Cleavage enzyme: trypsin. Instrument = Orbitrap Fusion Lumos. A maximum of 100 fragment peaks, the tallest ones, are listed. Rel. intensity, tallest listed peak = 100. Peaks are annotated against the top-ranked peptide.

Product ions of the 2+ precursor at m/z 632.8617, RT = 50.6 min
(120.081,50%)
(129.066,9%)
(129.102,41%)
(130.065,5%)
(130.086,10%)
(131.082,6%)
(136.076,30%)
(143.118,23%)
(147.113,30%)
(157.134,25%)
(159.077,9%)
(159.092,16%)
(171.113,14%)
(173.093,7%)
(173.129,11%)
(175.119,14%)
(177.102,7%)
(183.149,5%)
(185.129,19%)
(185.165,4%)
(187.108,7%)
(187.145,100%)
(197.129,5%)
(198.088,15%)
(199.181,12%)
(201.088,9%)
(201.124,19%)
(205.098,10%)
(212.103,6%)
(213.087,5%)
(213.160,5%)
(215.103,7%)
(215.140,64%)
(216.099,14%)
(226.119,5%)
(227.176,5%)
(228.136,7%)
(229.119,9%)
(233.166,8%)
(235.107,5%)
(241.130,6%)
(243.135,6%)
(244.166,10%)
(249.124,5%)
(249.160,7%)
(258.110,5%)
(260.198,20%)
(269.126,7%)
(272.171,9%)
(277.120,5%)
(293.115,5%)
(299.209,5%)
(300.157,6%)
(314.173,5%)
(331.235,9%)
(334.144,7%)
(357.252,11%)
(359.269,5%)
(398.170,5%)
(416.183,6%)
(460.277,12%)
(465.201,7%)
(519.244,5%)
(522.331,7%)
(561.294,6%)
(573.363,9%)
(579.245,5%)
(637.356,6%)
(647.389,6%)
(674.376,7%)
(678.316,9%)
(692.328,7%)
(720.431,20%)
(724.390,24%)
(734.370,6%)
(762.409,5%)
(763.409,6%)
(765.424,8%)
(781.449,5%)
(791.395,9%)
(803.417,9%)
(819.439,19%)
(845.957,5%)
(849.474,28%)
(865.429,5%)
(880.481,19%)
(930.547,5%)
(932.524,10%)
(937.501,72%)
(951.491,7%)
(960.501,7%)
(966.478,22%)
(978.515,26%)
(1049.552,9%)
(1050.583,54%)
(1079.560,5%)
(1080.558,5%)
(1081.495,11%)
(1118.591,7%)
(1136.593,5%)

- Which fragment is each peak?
  y1 at 147.113, y2 at 260.198, y3 at 359.269, y4 at 522.331, y5 at 637.356, y6 at 724.390, y8 at 880.481, y9 at 937.501, y10 at 1050.583, b2 at 215.140, y1-H2O at 129.102, y1-NH3 at 130.086, b2-H2O at 197.129, a2 at 187.145, int(LGG) at 228.136, int(VSDY) at 465.201, imm. Y at 136.076

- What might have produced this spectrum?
  TLLGGVSDYVIK - 0.99

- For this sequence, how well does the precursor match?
  Using the theoretical m/z of 632.8610, one obtains an error of +1.1 ppm.

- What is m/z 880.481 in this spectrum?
  The m/z 880.481 peak is y8, meaning the last 8 residues (GVSDYVIK), charge 1+.

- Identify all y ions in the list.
  y1, y2, y3, y4, y5, y6, y8, y9 and y10.